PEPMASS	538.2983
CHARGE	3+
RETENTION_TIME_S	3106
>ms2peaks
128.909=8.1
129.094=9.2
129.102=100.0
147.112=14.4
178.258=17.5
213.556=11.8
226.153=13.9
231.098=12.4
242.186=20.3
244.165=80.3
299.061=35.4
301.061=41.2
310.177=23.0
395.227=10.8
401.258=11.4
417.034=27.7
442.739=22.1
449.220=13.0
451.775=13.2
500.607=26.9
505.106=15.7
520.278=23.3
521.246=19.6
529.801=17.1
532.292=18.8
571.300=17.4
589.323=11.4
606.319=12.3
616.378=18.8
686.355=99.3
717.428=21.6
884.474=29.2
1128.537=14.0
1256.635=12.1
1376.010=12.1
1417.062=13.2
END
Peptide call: IKTEEKPEETAIPK (very likely, 90%)
Chemical formula: C71H121N17O25 | Precursor mass error: +0.7 ppm | Share of listed intensity explained: 47% | Observed mass: 1611.873 Da
Peaks accounted for:
mz,ion
129.102,y1-18
147.112,y1
226.153,y2-18
242.186,b2
244.165,y2
442.739,y8^2
532.292,prec-18^3
686.355,y12^2
884.474,y8
1256.635,b11

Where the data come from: Sample details: organism: Saccharomyces cerevisiae. Digestion of the proteins employed trypsin. The method of fragmentation was HCD.